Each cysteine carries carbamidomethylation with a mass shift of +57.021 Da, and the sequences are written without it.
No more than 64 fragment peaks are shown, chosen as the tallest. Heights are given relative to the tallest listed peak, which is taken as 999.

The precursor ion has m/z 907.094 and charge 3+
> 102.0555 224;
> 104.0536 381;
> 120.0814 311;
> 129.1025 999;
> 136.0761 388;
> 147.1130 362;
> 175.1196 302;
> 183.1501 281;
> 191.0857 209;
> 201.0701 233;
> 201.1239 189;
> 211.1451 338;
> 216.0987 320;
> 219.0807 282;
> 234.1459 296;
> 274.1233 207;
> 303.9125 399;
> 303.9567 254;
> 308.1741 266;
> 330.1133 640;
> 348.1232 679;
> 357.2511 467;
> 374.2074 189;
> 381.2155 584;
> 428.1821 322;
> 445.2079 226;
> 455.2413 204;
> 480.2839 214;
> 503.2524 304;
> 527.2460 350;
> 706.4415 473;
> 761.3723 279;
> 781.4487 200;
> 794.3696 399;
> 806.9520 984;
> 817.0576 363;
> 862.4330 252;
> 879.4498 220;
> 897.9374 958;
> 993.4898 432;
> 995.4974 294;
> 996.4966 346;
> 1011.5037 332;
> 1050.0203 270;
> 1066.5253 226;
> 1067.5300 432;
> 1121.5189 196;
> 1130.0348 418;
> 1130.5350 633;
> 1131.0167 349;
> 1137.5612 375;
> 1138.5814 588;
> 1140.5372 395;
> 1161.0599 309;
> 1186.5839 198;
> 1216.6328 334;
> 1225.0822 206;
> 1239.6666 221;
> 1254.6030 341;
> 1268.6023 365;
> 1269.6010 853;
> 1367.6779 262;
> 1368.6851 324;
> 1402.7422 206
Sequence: MSELCIDFNKNLNEDDTSLVFSK (99%)
PTMs: only the fixed ones | Formula: C116H183N29O42S2 | Bonds covered: 15 of 22 | Source protein: Neurolysin, mitochondrial (Nln, Q91YP2) | Protein positions: 195-217 | Neutral mass: 2718.260 Da | Order taken from the database: M1-S2, D7-F8, N9-N11, T17-L19
Peak annotations:
> 102.0555 224 [Imm-E];
> 104.0536 381 [Imm-M];
> 120.0814 311 [Imm-F];
> 129.1025 999 [y1-H2O];
> 136.0761 388 [none];
> 147.1130 362 [y1];
> 175.1196 302 [none];
> 183.1501 281 [none];
> 191.0857 209 [a2];
> 201.0701 233 [b2-H2O];
> 201.1239 189 [none];
> 211.1451 338 [none];
> 216.0987 320 [none];
> 219.0807 282 [b2];
> 234.1459 296 [y2];
> 274.1233 207 [none];
> 303.9125 399 [none];
> 303.9567 254 [none];
> 308.1741 266 [none];
> 330.1133 640 [b3-H2O];
> 348.1232 679 [b3];
> 357.2511 467 [none];
> 374.2074 189 [none];
> 381.2155 584 [y3];
> 428.1821 322 [none];
> 445.2079 226 [none];
> 455.2413 204 [none];
> 480.2839 214 [y4];
> 503.2524 304 [none];
> 527.2460 350 [none];
> 706.4415 473 [none];
> 761.3723 279 [none];
> 781.4487 200 [y7];
> 794.3696 399 [none];
> 806.9520 984 [none];
> 817.0576 363 [none];
> 862.4330 252 [y15²⁺];
> 879.4498 220 [y8-NH3];
> 897.9374 958 [none];
> 993.4898 432 [y17²⁺];
> 995.4974 294 [none];
> 996.4966 346 [none];
> 1011.5037 332 [y9];
> 1050.0203 270 [y18²⁺];
> 1066.5253 226 [none];
> 1067.5300 432 [none];
> 1121.5189 196 [y19-NH3²⁺];
> 1130.0348 418 [y19²⁺];
> 1130.5350 633 [y19²⁺+i];
> 1131.0167 349 [none];
> 1137.5612 375 [none];
> 1138.5814 588 [none];
> 1140.5372 395 [y10];
> 1161.0599 309 [none];
> 1186.5839 198 [y20²⁺];
> 1216.6328 334 [none];
> 1225.0822 206 [none];
> 1239.6666 221 [none];
> 1254.6030 341 [y11];
> 1268.6023 365 [none];
> 1269.6010 853 [none];
> 1367.6779 262 [y12];
> 1368.6851 324 [y12+i];
> 1402.7422 206 [none]
Further peaks fit a co-eluting peptide: QSTQVMAASMSAFDPLK (2+, m/z 906.44): b2 (216.10) | y3 (357.25) | b4 (445.21) | y9 (995.50) | y10 (1066.53) | y11 (1137.56) | y12 (1268.60)

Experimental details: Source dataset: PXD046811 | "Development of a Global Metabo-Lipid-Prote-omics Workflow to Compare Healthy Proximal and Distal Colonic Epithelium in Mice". Sample source (organism): Mus musculus. Experimental condition: genotype: wild type; health: healthy. Proteolytic enzyme: trypsin. Fragmentation was carried out by HCD, with Q Exactive HF-X as the instrument.